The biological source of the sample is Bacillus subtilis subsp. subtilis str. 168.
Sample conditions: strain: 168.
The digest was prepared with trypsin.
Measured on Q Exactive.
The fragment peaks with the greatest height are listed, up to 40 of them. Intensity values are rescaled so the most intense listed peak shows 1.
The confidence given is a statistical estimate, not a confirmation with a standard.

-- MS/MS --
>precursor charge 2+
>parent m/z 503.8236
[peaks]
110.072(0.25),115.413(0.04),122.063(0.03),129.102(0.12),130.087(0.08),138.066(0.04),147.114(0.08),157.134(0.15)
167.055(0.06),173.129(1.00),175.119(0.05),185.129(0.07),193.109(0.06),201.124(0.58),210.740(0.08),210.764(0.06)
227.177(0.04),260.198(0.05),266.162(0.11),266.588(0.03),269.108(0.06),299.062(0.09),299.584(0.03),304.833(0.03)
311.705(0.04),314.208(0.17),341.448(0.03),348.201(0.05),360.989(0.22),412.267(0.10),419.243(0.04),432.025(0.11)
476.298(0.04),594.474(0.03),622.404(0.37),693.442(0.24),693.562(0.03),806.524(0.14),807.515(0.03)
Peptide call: SLLAPLHKK - 99%
Mods: none
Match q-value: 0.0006
Taxon: Bacillus subtilis
Neutral mass: 1005.633 Da
Interpreted peaks: y_1 at 147.11; y_3 at 412.27; y_5 at 622.40; y_5^2 at 311.71; y_6 at 693.44; y_7 at 806.52; b_2 at 201.12; b_3 at 314.21; y_1-H2O at 129.10; y_1-NH3 at 130.09; a_2 at 173.13; int(LA-CO) at 157.13; int(LA) at 185.13; int(LL) at 227.18; int(HK) at 266.16; int(PLH) at 348.20; int(APLH) at 419.24; int(PLHK) at 476.30; immonium H at 110.07